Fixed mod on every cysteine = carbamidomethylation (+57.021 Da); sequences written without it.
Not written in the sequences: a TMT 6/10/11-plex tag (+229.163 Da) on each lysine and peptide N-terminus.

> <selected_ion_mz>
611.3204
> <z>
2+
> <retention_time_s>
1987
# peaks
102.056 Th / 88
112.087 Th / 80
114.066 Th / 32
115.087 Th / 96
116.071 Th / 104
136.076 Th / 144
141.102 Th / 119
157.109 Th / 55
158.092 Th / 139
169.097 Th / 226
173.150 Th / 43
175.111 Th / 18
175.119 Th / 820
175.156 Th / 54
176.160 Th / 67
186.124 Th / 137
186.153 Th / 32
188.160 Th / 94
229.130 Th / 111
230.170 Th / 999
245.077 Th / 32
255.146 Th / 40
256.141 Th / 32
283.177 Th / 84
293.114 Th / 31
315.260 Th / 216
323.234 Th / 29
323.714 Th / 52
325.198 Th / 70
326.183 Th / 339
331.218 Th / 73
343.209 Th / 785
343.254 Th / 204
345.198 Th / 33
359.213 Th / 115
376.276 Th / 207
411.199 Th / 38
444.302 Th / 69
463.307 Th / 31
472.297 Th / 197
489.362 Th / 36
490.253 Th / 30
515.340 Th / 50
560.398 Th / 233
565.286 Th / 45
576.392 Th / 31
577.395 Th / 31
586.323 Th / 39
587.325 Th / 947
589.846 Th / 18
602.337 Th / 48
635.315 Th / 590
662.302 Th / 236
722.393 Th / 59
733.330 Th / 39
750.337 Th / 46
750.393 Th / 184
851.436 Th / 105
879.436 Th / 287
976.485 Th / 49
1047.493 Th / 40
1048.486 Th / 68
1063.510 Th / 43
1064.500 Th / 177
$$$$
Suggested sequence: IEDYEPAR (prob. 99%)
Modifications: only the fixed ones
Chemical formula: C51[13C]4H85N12[15N]O18
Monoisotopic mass: 1220.6240 Da
Error: +1.8 ppm
Explained intensity: 73%
From protein: Cell surface hyaluronidase (Cemip2, Q5FWI3)
Observed mass: 1220.626 Da
Explained peaks: Imm-E (102.056), Imm-R-NH3 (112.087), Imm-Y (136.076), internal PA-CO (141.102), y1-H2O+ (157.109), y1-NH3+ (158.092), internal PA (169.097), y1+ (175.119), y2-NH3+ (229.130), tag ion (230.170), internal ED (245.077), internal YE (293.114), a1+ (315.260), y3-H2O+ (325.198), y3-NH3+ (326.183), y3+ (343.209), b1+ (343.254), a2+ (444.302), b2+ (472.297), b3+ (587.325), y5+ (635.315), a4+ (722.393), y6+ (750.337), b4+ (750.393), a5+ (851.436), b5+ (879.436), b6+ (976.485)

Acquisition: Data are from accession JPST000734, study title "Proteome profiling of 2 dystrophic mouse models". Sample origin: Mus musculus. The sample: strain: C57BL/6 background; material: tibialis anterior muscle; health: mixed: healthy and Duchenne muscular dystrophy models; multiplexed genotypes: wild type, mdx, mdx52 (3 mice each); fraction: IEF fraction 23. Proteins were subjected to digestion with trypsin. Instrument and fragmentation method: Q Exactive, HCD.